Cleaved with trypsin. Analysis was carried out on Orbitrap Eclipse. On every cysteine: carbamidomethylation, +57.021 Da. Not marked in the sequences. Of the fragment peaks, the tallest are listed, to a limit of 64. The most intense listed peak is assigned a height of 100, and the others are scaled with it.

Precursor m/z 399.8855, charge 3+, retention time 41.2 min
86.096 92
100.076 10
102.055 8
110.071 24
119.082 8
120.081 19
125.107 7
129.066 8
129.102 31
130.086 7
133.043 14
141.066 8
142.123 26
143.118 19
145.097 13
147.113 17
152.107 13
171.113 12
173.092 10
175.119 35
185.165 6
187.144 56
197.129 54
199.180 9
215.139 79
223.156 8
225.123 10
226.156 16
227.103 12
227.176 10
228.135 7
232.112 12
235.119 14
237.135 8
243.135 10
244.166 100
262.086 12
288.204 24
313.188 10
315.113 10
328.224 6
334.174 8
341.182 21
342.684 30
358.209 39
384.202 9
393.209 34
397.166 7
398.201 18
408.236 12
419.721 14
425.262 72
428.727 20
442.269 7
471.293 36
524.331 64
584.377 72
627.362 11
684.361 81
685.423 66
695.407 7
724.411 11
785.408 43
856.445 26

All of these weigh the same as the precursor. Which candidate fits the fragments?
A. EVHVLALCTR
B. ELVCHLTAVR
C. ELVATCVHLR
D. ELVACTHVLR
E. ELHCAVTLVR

C, i.e. ELVATCVHLR. How many b and y ions match? 1 for A, 4 for B, 11 for C, 9 for D and 2 for E.

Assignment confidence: 99%
Peak assignments:
mz,ion
175.119,y1
288.204,y2
425.262,y3
524.331,y4
684.361,y5
342.684,y5^2
785.408,y6
393.209,y6^2
856.445,y7
428.727,y7^2
243.135,b2
408.236,y3-NH3
334.174,y5-NH3^2
384.202,y6-H2O^2
419.721,y7-H2O^2
225.123,b2-H2O
102.055,a1
215.139,a2
143.118,VA-CO internal
145.097,AT-CO internal
171.113,VA internal
173.092,AT internal
237.135,VH internal
262.086,TC internal
397.166,CVH internal
86.096,imm. L/I
110.071,imm. H
133.043,imm. C(cam)